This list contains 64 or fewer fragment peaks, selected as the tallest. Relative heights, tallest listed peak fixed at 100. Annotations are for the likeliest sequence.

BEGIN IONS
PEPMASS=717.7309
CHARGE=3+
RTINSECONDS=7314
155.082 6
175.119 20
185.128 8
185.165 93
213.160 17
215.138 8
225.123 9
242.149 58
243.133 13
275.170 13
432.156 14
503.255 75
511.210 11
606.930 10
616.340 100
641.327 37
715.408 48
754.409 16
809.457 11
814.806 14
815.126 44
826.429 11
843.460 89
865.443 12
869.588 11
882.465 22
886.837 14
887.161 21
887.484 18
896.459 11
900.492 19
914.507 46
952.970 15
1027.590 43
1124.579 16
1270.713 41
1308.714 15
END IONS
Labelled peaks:
* 175.119 = y1 +R
* 503.255 = y4 +AQE
* 616.340 = y5 +L
* 715.408 = y6 +V
* 843.460 = y7 +Q
* 914.507 = y8 +A
* 1027.590 = y9 +L
* 242.149 = b2 +LQ
* 641.327 = b6
* 754.409 = b7 +L
* 882.465 = b8 +Q
* 1308.714 = b12
* 225.123 = b2-NH3
* 865.443 = b8-NH3
* 185.128 = internal LA
* 185.165 = internal VL-CO
* 213.160 = internal VL
* 215.138 = internal LE-CO
* 243.133 = internal LE
Possible identities:
- LQLN[Deamidated]GNLQLELAQVLAQER: 80%
- LQLNGN[Deamidated]LQLELAQVLAQER: 20%
Too few site-determining ions to place the modification firmly.
From protein: Fatty acid synthase (FASN, P49327)
Position in protein: 1188-1206
Protein's organism: Homo sapiens
Measured neutral mass: 2150.171 Da

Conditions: Derived from Homo sapiens. Sample conditions: material: cultured cells; fraction: HILIC fraction 10. The protease here was trypsin. How were the ions fragmented? By HCD.